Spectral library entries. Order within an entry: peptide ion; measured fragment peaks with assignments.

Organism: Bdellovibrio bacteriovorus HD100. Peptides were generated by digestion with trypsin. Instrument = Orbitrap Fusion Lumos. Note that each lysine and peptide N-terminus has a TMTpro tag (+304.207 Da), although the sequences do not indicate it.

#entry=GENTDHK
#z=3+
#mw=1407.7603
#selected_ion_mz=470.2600
mz,rel_int %,Annotation
110.072,21,imm H
226.822,100,
294.694,21,y2++
333.187,16,
451.321,34,y1
453.944,9,
457.698,10,
484.655,10,
491.279,12,b2
588.378,23,y2
605.319,15,b3
606.343,12,
624.320,16,
627.334,10,
706.362,10,b4
745.436,14,
778.390,18,
821.397,30,b5
1032.986,10,
Estimated confidence: secure

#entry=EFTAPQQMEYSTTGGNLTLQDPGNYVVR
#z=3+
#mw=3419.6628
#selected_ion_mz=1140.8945
mz,rel_int %,Annotation
175.118,10,y1
179.192,5,
226.821,99,
243.384,8,
280.566,5,
354.177,25,internal PQQ
393.025,5,
432.186,8,internal PGNY
434.255,10,b1
477.020,7,
536.317,6,y4
553.790,12,
581.324,10,b2
611.302,5,
614.258,8,internal PQQME
619.314,13,
682.372,24,b3
709.382,7,
745.346,8,
753.407,94,b4
753.485,10,
779.310,5,
787.416,7,
804.432,100,y7
919.451,9,y8
936.157,6,
978.518,11,b6
979.522,13,b6 13C
1006.468,6,
1047.520,10,y9
1106.580,12,b7
1155.428,5,
1155.854,9,
1160.591,9,y10
1161.613,8,
1237.616,7,b8
1261.650,19,y11
1366.662,10,b9
1374.740,9,y12
1602.806,8,y15
2340.788,9,
2554.711,7,
2981.100,11,
2981.821,17,
3055.346,6,
3337.440,8,
Estimated confidence: secure

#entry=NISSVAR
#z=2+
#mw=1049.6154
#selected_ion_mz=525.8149
mz,rel_int %,Annotation
175.119,22,y1
206.723,1,
226.822,23,
229.129,4,y2-NH3
230.170,3,
233.181,1,
246.155,3,y2
301.184,4,
305.216,2,tag ion
328.197,3,y3-NH3
335.698,2,
344.702,4,
345.224,1,y3
391.261,1,a1
419.257,11,b1
432.257,3,y4
476.710,1,
477.003,2,
477.069,1,
504.346,2,a2
510.229,2,
510.816,2,
516.809,6,p-H2O++
517.303,3,p-NH3++
518.259,1,
519.288,5,y5
532.341,7,b2
601.361,3,b3-H2O
619.375,7,b3
632.371,5,y6
644.334,2,
678.410,2,a4
688.394,14,b4-H2O
706.405,21,b4
729.387,4,
745.346,2,
746.414,4,
777.479,3,
787.462,5,b5-H2O
872.461,13,
876.506,8,b6
878.482,9,
889.486,100,
894.502,48,
895.505,50,
917.481,5,
922.498,3,
924.500,6,
Estimated confidence: secure